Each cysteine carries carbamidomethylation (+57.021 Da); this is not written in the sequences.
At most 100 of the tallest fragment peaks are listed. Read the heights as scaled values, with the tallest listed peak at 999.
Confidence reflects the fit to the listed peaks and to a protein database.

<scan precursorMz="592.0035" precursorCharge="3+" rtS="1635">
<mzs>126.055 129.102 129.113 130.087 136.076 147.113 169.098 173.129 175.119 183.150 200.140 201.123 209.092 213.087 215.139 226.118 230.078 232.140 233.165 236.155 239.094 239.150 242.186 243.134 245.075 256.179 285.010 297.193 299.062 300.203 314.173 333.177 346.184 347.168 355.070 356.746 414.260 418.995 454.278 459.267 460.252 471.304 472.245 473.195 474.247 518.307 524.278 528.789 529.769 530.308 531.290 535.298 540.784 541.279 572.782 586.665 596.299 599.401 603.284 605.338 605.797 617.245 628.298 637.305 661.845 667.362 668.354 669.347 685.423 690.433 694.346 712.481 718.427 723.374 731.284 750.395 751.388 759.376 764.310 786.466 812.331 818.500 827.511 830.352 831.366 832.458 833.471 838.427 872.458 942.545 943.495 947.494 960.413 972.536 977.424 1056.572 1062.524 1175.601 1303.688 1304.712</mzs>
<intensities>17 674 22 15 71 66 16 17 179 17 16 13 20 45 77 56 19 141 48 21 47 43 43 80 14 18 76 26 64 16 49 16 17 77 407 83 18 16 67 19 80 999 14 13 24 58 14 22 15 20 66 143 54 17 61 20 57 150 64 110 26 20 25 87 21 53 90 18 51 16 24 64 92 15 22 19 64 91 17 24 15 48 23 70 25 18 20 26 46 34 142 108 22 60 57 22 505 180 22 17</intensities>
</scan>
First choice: VRVYSLNDDLKPAKR
ID confidence: 0.99
Other possibilities: none
PTMs: none | Calculated mass: 1772.9897 Da | Error: -0.6 ppm | Backbone bonds with an ion: 10 of 14 | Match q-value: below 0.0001 | Neutral mass: 1772.989 Da | Stretches of unproven order: V1-R2, V3-Y4, P12-K14
Interpreted peaks: {"y1": 175.119, "y4": 471.304, "y4++": 236.155, "y5": 599.401, "y5++": 300.203, "y6": 712.481, "y6++": 356.746, "y7": 827.511, "y7++": 414.260, "y8": 942.545, "y9": 1056.572, "y9++": 528.789, "b2": 256.179, "b4": 518.307, "b5": 605.338, "b6": 718.427, "b7": 832.458, "b8": 947.494, "b8++": 474.247, "b9": 1062.524, "b10": 1175.601, "b11": 1303.688, "y4-NH3": 454.278, "b2-NH3": 239.150, "a6": 690.433, "internal PA": 169.098, "internal SL-CO": 173.129, "internal AK": 200.140, "internal SL": 201.123, "internal ND": 230.078, "internal LK": 242.186, "internal KPA": 297.193, "Imm-R": 129.113, "Imm-Y": 136.076}

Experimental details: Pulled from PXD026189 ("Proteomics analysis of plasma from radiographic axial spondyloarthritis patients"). Source species: Homo sapiens. Plasma proteomics of biologic-naive axial spondyloarthritis patients before and during treatment with the TNF inhibitor adalimumab, sampled at baseline, day 3-5, week 2 and week 14. Patients were classified as responders or non-responders by ASAS20 at week 14 to find markers of treatment effect and response. Sample conditions: material: depleted plasma; treatment: adalimumab; clinical group: axial spondyloarthritis, non-responder. Proteolytic enzyme: trypsin. Spectrometer: Q Exactive HF.